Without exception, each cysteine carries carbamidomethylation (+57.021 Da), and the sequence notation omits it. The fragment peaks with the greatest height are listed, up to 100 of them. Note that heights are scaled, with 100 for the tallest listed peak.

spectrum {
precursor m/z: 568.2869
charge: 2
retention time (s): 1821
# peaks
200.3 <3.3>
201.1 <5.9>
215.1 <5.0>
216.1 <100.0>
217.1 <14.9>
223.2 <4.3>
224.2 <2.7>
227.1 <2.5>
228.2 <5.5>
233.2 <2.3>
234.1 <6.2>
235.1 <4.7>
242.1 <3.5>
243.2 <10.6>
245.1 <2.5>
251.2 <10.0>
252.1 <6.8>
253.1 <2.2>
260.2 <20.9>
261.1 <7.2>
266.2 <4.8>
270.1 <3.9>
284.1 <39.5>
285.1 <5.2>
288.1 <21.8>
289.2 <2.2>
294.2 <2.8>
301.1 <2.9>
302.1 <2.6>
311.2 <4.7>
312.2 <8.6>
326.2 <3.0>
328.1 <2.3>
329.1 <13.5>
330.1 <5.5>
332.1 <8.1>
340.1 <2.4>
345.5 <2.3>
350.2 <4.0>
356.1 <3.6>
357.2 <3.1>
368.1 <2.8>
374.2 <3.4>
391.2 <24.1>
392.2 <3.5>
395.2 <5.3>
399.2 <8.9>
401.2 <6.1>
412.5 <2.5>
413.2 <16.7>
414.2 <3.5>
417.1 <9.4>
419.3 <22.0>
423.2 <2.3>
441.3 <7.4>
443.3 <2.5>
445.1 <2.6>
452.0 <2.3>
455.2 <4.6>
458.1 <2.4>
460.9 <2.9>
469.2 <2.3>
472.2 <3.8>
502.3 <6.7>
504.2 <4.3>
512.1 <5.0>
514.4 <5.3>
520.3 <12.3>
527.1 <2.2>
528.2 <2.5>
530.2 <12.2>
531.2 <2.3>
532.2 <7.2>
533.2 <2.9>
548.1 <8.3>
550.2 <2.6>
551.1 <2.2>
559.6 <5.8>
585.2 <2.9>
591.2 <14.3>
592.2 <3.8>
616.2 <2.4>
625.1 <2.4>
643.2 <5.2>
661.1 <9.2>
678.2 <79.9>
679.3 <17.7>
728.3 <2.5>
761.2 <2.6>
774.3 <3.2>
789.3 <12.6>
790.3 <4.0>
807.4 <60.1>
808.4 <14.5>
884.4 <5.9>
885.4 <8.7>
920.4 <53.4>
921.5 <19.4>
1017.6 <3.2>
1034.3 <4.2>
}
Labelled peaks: 260.2 = y2; 391.2 = y3; 520.3 = y4; 591.2 = y5; 678.2 = y6; 807.4 = y7; 920.4 = y8; 216.1 = b2; 329.1 = b3; 458.1 = b4; 616.2 = b6; 243.2 = y2-17; 374.2 = y3-17; 502.3 = y4-18; 789.3 = y7-18; 311.2 = b3-18; 312.2 = b3-17; 441.3 = b4-17; 528.2 = b5-17; 728.3 = b7-17; 301.1 = a3; 392.2 = y3 M+1; 592.2 = y5 M+1; 679.3 = y6 M+1; 808.4 = y7 M+1; 921.5 = y8 M+1
Hits:
1. TNLESAEMIK [almost certain, 99%]
Modifications: none | Molecular formula: C47H82N12O18S | Mass error: +0.2 ppm | Bonds covered: 7 of 9 | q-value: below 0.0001 | Species: Bacillus subtilis | Measured neutral mass: 1134.559 Da

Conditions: Sample source (organism): Bacillus subtilis subsp. subtilis NCIB 3610 = ATCC 6051 = DSM 10. Recorded for this sample: strain: NCIB 3610; material: pellicle biofilm cells; time: 28 h. The protease here was trypsin. Ions fragmented via HCD. Fragment tolerance: 0.5 m/z.